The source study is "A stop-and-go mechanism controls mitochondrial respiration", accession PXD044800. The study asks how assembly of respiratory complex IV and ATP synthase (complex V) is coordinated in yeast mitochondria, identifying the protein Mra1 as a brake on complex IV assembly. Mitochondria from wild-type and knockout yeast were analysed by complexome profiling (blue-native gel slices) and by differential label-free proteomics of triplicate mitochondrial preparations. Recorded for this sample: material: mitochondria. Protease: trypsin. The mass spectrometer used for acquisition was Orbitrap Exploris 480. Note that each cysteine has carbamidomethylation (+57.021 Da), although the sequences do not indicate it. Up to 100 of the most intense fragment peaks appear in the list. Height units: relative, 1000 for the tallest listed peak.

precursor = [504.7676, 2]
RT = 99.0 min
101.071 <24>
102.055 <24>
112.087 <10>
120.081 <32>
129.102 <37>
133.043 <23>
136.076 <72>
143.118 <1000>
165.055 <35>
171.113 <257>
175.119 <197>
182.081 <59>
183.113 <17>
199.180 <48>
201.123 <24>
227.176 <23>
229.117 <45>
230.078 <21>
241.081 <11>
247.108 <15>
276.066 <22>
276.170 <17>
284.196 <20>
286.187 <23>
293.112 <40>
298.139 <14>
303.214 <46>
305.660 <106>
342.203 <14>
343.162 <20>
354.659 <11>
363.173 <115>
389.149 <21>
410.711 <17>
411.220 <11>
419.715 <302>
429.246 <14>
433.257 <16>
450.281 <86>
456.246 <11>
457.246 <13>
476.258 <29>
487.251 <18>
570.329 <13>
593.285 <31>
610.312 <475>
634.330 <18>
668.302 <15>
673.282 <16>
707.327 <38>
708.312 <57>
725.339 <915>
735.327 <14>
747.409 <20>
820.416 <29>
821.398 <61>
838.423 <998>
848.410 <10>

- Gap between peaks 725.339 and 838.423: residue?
  Peak-to-peak difference 113.084; matches leucine or isoleucine (L/I), residue mass 113.084.

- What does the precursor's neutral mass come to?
  1007.521 Da. Working: subtract the proton mass 1.00728 from the m/z, then multiply by 2.

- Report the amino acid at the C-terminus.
  Arginine (R).

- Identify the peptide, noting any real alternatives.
  #1 GILDCFKR | 99%

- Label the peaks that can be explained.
  - 143.118: a2
- 838.423: y6
- 725.339: y5
- 610.312: y4
- 419.715: y6++
- 171.113: b2
- 175.119: y1
- 363.173: y5++
- 305.660: y4++
- 450.281: y3
- 821.398: y6-NH3
- 708.312: y5-NH3
- 199.180: IL-CO internal
- 303.214: y2
- 229.117: LD internal
- 707.327: y5-H2O
- 120.081: immonium F
- 593.285: y4-NH3
- 476.258: y7++
- 820.416: y6-H2O
- 201.123: LD-CO internal
- 286.187: y2-NH3
- 133.043: immonium C(cam)
- 227.176: IL internal
- 276.066: DC internal
- 389.149: LDC internal
- 284.196: b3
- 276.170: FK internal
- 410.711: y6-H2O++
- 433.257: y3-NH3
- 342.203: ILD internal
- 354.659: y5-NH3++
- 112.087: immonium R-NH3

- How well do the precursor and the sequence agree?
  Error in ppm: -1.6 (calculated m/z 504.7684).

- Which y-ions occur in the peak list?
  y1, y2, y3, y4, y5, y6 and y7.

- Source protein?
  ADP,ATP carrier protein 1 (AAC1, P04710), residues 59 to 66 (shared; other genes: 1).